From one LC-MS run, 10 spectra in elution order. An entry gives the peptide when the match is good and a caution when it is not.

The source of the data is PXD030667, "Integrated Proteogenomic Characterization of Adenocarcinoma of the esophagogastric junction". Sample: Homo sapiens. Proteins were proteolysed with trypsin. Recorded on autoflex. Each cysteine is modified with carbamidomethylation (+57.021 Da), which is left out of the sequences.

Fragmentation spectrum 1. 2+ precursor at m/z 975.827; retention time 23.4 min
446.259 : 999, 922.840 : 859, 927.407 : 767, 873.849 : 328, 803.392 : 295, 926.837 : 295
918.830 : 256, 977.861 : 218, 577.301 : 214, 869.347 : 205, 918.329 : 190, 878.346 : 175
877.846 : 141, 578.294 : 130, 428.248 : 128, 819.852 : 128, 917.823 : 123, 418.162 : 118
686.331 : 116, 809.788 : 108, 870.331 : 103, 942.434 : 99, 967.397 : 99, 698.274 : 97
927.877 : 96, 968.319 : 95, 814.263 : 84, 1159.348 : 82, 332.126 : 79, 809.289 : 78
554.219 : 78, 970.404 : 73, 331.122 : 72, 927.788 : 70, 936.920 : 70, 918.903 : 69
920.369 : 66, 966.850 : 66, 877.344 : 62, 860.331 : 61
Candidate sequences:
- SENSS[+79.9663]TQS[+79.9663]S[+79.9663]PEMPTTK | 45%
- SENSST[+79.9663]QS[+79.9663]S[+79.9663]PEMPTTK | 20%
- SENS[+79.9663]STQS[+79.9663]S[+79.9663]PEMPTTK | 10%
- SENSS[+79.9663]T[+79.9663]QSS[+79.9663]PEMPTTK | 5%
Same sequence; the site is what is uncertain.
Fragment matches for the first candidate:
446.259 : 999 <y4>, 922.840 : 859 <?>, 927.407 : 767 <?>, 873.849 : 328 <?>, 803.392 : 295 <y7>, 926.837 : 295 <precursor-H3PO4++>
918.830 : 256 <?>, 977.861 : 218 <?>, 577.301 : 214 <y5>, 869.347 : 205 <?>, 918.329 : 190 <?>, 878.346 : 175 <?>
877.846 : 141 <?>, 578.294 : 130 <?>, 428.248 : 128 <y4-H2O>, 819.852 : 128 <?>, 917.823 : 123 <?>, 418.162 : 118 <b4>
686.331 : 116 <?>, 809.788 : 108 <?>, 870.331 : 103 <?>, 942.434 : 99 <?>, 967.397 : 99 <?>, 698.274 : 97 <?>
927.877 : 96 <?>, 968.319 : 95 <?>, 814.263 : 84 <b7>, 1159.348 : 82 <?>, 332.126 : 79 <?>, 809.289 : 78 <?>
554.219 : 78 <?>, 970.404 : 73 <y8>, 331.122 : 72 <b3>, 927.788 : 70 <?>, 936.920 : 70 <?>, 918.903 : 69 <?>
920.369 : 66 <?>, 966.850 : 66 <?>, 877.344 : 62 <?>, 860.331 : 61 <?>

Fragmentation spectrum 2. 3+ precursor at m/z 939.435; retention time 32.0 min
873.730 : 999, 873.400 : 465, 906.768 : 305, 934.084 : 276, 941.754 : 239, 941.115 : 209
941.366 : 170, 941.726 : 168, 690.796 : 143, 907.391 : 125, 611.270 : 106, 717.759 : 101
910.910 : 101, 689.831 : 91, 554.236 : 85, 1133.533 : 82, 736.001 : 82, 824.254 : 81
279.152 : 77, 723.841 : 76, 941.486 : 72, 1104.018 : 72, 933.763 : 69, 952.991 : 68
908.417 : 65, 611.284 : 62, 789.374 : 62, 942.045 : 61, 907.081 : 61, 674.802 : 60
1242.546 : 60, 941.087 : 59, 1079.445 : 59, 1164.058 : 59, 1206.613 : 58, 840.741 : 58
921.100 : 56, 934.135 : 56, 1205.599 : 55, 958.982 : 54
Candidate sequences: not identified

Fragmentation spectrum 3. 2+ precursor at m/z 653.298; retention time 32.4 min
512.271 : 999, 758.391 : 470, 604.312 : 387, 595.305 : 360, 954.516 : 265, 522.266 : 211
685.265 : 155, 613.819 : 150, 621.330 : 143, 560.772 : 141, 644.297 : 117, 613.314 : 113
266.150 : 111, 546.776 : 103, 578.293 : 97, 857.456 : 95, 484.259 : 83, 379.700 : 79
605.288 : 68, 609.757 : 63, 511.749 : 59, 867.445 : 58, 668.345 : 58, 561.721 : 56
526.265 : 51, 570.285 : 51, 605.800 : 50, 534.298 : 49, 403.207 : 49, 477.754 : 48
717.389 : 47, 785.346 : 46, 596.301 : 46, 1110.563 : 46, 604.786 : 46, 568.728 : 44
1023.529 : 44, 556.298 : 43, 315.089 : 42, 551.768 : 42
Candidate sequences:
- PSS[+79.9663]PVHVAFER | 95%
Modified residues: phosphorylation on S3; Theoretical neutral mass: 1304.5915 Da; Residues whose order the peaks leave open: S2-S3, A8-R11
Fragment matches:
512.271 : 999 <y9-H3PO4++>, 758.391 : 470 <y6>, 604.312 : 387 <precursor-H3PO4++>, 595.305 : 360 <?>, 954.516 : 265 <y8>, 522.266 : 211 <y4>
685.265 : 155 <b6>, 613.819 : 150 <?>, 621.330 : 143 <y5>, 560.772 : 141 <?>, 644.297 : 117 <precursor-H2O++>, 613.314 : 113 <?>
266.150 : 111 <?>, 546.776 : 103 <?>, 578.293 : 97 <?>, 857.456 : 95 <y7>, 484.259 : 83 <?>, 379.700 : 79 <y6++>
605.288 : 68 <y10++ 13C>, 609.757 : 63 <?>, 511.749 : 59 <?>, 867.445 : 58 <?>, 668.345 : 58 <?>, 561.721 : 56 <?>
526.265 : 51 <?>, 570.285 : 51 <?>, 605.800 : 50 <?>, 534.298 : 49 <?>, 403.207 : 49 <?>, 477.754 : 48 <y8++>
717.389 : 47 <?>, 785.346 : 46 <?>, 596.301 : 46 <?>, 1110.563 : 46 <y10-H3PO4>, 604.786 : 46 <y10++>, 568.728 : 44 <?>
1023.529 : 44 <y9-H3PO4>, 556.298 : 43 <?>, 315.089 : 42 <?>, 551.768 : 42 <?>

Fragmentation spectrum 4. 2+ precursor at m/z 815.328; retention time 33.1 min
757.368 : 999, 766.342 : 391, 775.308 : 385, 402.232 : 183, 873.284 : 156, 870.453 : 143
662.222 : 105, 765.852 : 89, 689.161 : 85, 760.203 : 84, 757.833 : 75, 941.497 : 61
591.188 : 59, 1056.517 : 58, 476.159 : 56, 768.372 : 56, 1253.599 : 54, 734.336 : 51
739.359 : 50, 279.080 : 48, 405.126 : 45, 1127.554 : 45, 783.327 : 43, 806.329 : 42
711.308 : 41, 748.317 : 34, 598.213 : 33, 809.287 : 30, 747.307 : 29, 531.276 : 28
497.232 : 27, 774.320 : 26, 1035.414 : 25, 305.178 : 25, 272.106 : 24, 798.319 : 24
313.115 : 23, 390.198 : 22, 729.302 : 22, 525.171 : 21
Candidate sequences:
- M[+15.9949]MGS[+79.9663]ADALPEEPSAK | 70%
- MM[+15.9949]GS[+79.9663]ADALPEEPSAK | 25%
Same sequence; the site is what is uncertain.
Fragment matches for the first candidate:
757.368 : 999 <y7>, 766.342 : 391 <precursor-H3PO4++>, 775.308 : 385 <b8-H3PO4>, 402.232 : 183 <y4>, 873.284 : 156 <b8>, 870.453 : 143 <y8>
662.222 : 105 <b7-H3PO4>, 765.852 : 89 <?>, 689.161 : 85 <b6>, 760.203 : 84 <b7>, 757.833 : 75 <?>, 941.497 : 61 <y9>
591.188 : 59 <b6-H3PO4>, 1056.517 : 58 <y10>, 476.159 : 56 <b5-H3PO4>, 768.372 : 56 <?>, 1253.599 : 54 <y13-H3PO4>, 734.336 : 51 <?>
739.359 : 50 <y7-H2O>, 279.080 : 48 <b2>, 405.126 : 45 <b4-H3PO4>, 1127.554 : 45 <y11>, 783.327 : 43 <precursor-CH4SO++>, 806.329 : 42 <precursor-H2O++>
711.308 : 41 <?>, 748.317 : 34 <?>, 598.213 : 33 <?>, 809.287 : 30 <b8-CH4SO>, 747.307 : 29 <?>, 531.276 : 28 <y5>
497.232 : 27 <?>, 774.320 : 26 <?>, 1035.414 : 25 <?>, 305.178 : 25 <y3>, 272.106 : 24 <b3-CH4SO>, 798.319 : 24 <?>
313.115 : 23 <?>, 390.198 : 22 <?>, 729.302 : 22 <?>, 525.171 : 21 <?>

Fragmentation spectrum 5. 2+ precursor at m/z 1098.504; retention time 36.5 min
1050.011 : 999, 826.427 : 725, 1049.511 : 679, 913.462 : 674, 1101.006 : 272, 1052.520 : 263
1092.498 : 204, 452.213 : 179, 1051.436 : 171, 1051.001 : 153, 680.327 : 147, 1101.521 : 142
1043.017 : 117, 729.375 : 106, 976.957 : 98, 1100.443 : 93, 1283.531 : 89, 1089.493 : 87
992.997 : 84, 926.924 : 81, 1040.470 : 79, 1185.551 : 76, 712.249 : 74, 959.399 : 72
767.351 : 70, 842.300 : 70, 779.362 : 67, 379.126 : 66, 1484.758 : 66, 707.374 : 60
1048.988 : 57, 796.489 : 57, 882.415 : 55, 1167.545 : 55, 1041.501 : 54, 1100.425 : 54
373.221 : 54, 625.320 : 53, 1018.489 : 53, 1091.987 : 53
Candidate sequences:
- KTES[+79.9663]GEETDLISPPQEEVK | 60%
- KT[+79.9663]ESGEETDLISPPQEEVK | 25%
Same sequence; the site is what is uncertain.
Fragment matches for the first candidate:
1050.011 : 999 <precursor-H3PO4++ 13C>, 826.427 : 725 <y7>, 1049.511 : 679 <precursor-H3PO4++>, 913.462 : 674 <y8>, 1101.006 : 272 <?>, 1052.520 : 263 <?>
1092.498 : 204 <?>, 452.213 : 179 <PPQE internal>, 1051.436 : 171 <?>, 1051.001 : 153 <?>, 680.327 : 147 <?>, 1101.521 : 142 <?>
1043.017 : 117 <?>, 729.375 : 106 <y6>, 976.957 : 98 <?>, 1100.443 : 93 <?>, 1283.531 : 89 <b11>, 1089.493 : 87 <precursor-H2O++>
992.997 : 84 <?>, 926.924 : 81 <b17-H3PO4++>, 1040.470 : 79 <?>, 1185.551 : 76 <b11-H3PO4>, 712.249 : 74 <b6>, 959.399 : 72 <b9-H3PO4>
767.351 : 70 <?>, 842.300 : 70 <?>, 779.362 : 67 <?>, 379.126 : 66 <?>, 1484.758 : 66 <y13>, 707.374 : 60 <?>
1048.988 : 57 <?>, 796.489 : 57 <?>, 882.415 : 55 <?>, 1167.545 : 55 <?>, 1041.501 : 54 <?>, 1100.425 : 54 <?>
373.221 : 54 <?>, 625.320 : 53 <?>, 1018.489 : 53 <?>, 1091.987 : 53 <?>

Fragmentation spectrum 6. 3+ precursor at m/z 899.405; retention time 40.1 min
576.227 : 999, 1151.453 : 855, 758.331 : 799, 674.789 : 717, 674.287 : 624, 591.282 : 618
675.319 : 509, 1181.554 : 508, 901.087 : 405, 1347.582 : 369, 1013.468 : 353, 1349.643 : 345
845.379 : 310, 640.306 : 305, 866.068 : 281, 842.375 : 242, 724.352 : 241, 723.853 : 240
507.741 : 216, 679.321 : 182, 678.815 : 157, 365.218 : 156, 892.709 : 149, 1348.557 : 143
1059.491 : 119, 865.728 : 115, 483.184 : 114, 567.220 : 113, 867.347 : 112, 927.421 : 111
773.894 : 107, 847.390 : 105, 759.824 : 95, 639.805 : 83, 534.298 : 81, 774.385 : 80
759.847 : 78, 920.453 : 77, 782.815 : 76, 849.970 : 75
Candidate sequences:
- LSTT[+79.9663]PPPAPAPAPAPVPSTDECEDAK | 30%
- LS[+79.9663]TTPPPAPAPAPAPVPSTDECEDAK | 20%
- LST[+79.9663]TPPPAPAPAPAPVPSTDECEDAK | 10%
Same sequence; the site is what is uncertain.
Fragment matches for the first candidate:
576.227 : 999 <y10++>, 1151.453 : 855 <y10>, 758.331 : 799 <y14++>, 674.789 : 717 <y12++ 13C>, 674.287 : 624 <y12++>, 591.282 : 618 <?>
675.319 : 509 <?>, 1181.554 : 508 <b12>, 901.087 : 405 <?>, 1347.582 : 369 <y12>, 1013.468 : 353 <b10>, 1349.643 : 345 <b14>
845.379 : 310 <b8>, 640.306 : 305 <?>, 866.068 : 281 <?>, 842.375 : 242 <y16++>, 724.352 : 241 <?>, 723.853 : 240 <?>
507.741 : 216 <?>, 679.321 : 182 <?>, 678.815 : 157 <?>, 365.218 : 156 <PAPV internal>, 892.709 : 149 <?>, 1348.557 : 143 <?>
1059.491 : 119 <?>, 865.728 : 115 <?>, 483.184 : 114 <b4>, 567.220 : 113 <y10-H2O++>, 867.347 : 112 <?>, 927.421 : 111 <?>
773.894 : 107 <?>, 847.390 : 105 <?>, 759.824 : 95 <?>, 639.805 : 83 <?>, 534.298 : 81 <?>, 774.385 : 80 <?>
759.847 : 78 <?>, 920.453 : 77 <?>, 782.815 : 76 <?>, 849.970 : 75 <?>

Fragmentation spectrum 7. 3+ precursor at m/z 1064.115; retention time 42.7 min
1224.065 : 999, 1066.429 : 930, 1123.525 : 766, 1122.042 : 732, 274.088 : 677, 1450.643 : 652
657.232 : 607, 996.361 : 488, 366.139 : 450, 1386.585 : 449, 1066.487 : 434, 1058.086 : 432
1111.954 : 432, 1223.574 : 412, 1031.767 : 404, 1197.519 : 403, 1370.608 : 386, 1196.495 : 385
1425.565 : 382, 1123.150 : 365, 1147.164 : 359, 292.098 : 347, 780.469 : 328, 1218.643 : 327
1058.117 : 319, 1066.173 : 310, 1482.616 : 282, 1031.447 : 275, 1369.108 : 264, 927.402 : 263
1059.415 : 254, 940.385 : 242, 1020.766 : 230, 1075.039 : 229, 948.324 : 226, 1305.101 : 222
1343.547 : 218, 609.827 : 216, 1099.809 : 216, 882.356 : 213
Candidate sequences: not identified

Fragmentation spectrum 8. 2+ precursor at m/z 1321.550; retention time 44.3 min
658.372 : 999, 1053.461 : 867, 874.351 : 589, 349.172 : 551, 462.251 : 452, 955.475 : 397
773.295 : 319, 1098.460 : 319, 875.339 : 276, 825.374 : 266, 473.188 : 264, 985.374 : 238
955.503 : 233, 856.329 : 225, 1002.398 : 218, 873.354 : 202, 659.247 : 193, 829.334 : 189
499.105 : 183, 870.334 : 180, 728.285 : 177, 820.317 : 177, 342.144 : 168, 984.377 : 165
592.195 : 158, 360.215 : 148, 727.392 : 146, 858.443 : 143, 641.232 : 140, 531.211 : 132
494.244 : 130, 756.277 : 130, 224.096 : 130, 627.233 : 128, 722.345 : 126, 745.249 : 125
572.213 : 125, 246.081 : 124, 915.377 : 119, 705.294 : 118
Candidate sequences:
- IDEDGENTQIEDT[+79.9663]EPMSPVLN[+0.9840]SK | 25%
Fragment matches:
658.372 : 999 <y6>, 1053.461 : 867 <?>, 874.351 : 589 <b8>, 349.172 : 551 <y3>, 462.251 : 452 <y4>, 955.475 : 397 <?>
773.295 : 319 <b7>, 1098.460 : 319 <b10-NH3>, 875.339 : 276 <?>, 825.374 : 266 <?>, 473.188 : 264 <b4>, 985.374 : 238 <b9-NH3>
955.503 : 233 <y9-H2O>, 856.329 : 225 <b8-H2O>, 1002.398 : 218 <b9>, 873.354 : 202 <?>, 659.247 : 193 <b6>, 829.334 : 189 <?>
499.105 : 183 <?>, 870.334 : 180 <?>, 728.285 : 177 <?>, 820.317 : 177 <?>, 342.144 : 168 <?>, 984.377 : 165 <b9-H2O>
592.195 : 158 <?>, 360.215 : 148 <?>, 727.392 : 146 <y7-H2O>, 858.443 : 143 <y8-H2O>, 641.232 : 140 <b6-H2O>, 531.211 : 132 <?>
494.244 : 130 <?>, 756.277 : 130 <b7-NH3>, 224.096 : 130 <?>, 627.233 : 128 <?>, 722.345 : 126 <?>, 745.249 : 125 <?>
572.213 : 125 <?>, 246.081 : 124 <?>, 915.377 : 119 <?>, 705.294 : 118 <?>

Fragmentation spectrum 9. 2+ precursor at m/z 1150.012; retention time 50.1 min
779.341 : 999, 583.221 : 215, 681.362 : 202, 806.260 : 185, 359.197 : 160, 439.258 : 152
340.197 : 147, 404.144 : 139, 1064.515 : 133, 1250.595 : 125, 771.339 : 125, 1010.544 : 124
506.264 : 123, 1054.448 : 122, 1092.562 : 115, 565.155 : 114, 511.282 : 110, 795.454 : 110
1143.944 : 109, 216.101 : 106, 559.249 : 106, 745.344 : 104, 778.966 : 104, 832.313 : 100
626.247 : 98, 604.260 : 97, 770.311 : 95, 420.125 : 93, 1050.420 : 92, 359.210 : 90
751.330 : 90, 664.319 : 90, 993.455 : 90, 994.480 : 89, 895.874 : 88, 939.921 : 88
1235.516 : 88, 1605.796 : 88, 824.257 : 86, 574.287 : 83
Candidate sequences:
- SSSCGDTELLGQATLPVGS[+79.9663]PSR | 55%
Fragment matches:
779.341 : 999 <y7>, 583.221 : 215 <y5>, 681.362 : 202 <y7-H3PO4>, 806.260 : 185 <b8-H2O>, 359.197 : 160 <?>, 439.258 : 152 <?>
340.197 : 147 <?>, 404.144 : 139 <?>, 1064.515 : 133 <y10>, 1250.595 : 125 <?>, 771.339 : 125 <?>, 1010.544 : 124 <?>
506.264 : 123 <?>, 1054.448 : 122 <?>, 1092.562 : 115 <?>, 565.155 : 114 <?>, 511.282 : 110 <?>, 795.454 : 110 <?>
1143.944 : 109 <?>, 216.101 : 106 <?>, 559.249 : 106 <?>, 745.344 : 104 <?>, 778.966 : 104 <?>, 832.313 : 100 <?>
626.247 : 98 <?>, 604.260 : 97 <?>, 770.311 : 95 <?>, 420.125 : 93 <?>, 1050.420 : 92 <?>, 359.210 : 90 <y3>
751.330 : 90 <?>, 664.319 : 90 <?>, 993.455 : 90 <?>, 994.480 : 89 <?>, 895.874 : 88 <?>, 939.921 : 88 <?>
1235.516 : 88 <b12>, 1605.796 : 88 <?>, 824.257 : 86 <b8>, 574.287 : 83 <?>

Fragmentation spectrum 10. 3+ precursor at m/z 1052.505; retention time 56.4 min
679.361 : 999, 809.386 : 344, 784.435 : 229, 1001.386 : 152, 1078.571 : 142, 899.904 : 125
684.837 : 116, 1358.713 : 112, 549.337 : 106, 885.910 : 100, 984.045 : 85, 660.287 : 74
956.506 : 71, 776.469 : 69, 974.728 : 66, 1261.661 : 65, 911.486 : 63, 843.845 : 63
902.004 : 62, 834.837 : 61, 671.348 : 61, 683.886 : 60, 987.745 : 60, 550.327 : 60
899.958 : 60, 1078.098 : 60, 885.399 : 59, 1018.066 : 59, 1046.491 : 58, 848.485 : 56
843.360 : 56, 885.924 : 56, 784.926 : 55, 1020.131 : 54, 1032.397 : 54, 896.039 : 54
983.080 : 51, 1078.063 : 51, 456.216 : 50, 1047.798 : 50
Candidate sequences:
- LSSS[+79.9663]FGNLDPFGTGQPLPPLQIPQQTAQH | 20%
- LSS[+79.9663]SFGNLDPFGTGQPLPPLQIPQQTAQH | 20%
- LS[+79.9663]SSFGNLDPFGTGQPLPPLQIPQQTAQH | 15%
Same sequence; the site is what is uncertain.
Fragment matches for the first candidate:
679.361 : 999 <y12++>, 809.386 : 344 <y7>, 784.435 : 229 <y14++>, 1001.386 : 152 <b9>, 1078.571 : 142 <?>, 899.904 : 125 <?>
684.837 : 116 <?>, 1358.713 : 112 <?>, 549.337 : 106 <PPLQI internal>, 885.910 : 100 <?>, 984.045 : 85 <?>, 660.287 : 74 <?>
956.506 : 71 <?>, 776.469 : 69 <?>, 974.728 : 66 <?>, 1261.661 : 65 <?>, 911.486 : 63 <?>, 843.845 : 63 <?>
902.004 : 62 <?>, 834.837 : 61 <?>, 671.348 : 61 <?>, 683.886 : 60 <?>, 987.745 : 60 <?>, 550.327 : 60 <?>
899.958 : 60 <?>, 1078.098 : 60 <?>, 885.399 : 59 <?>, 1018.066 : 59 <?>, 1046.491 : 58 <precursor-H2O+++>, 848.485 : 56 <?>
843.360 : 56 <?>, 885.924 : 56 <?>, 784.926 : 55 <?>, 1020.131 : 54 <?>, 1032.397 : 54 <?>, 896.039 : 54 <?>
983.080 : 51 <?>, 1078.063 : 51 <y20++>, 456.216 : 50 <y4>, 1047.798 : 50 <?>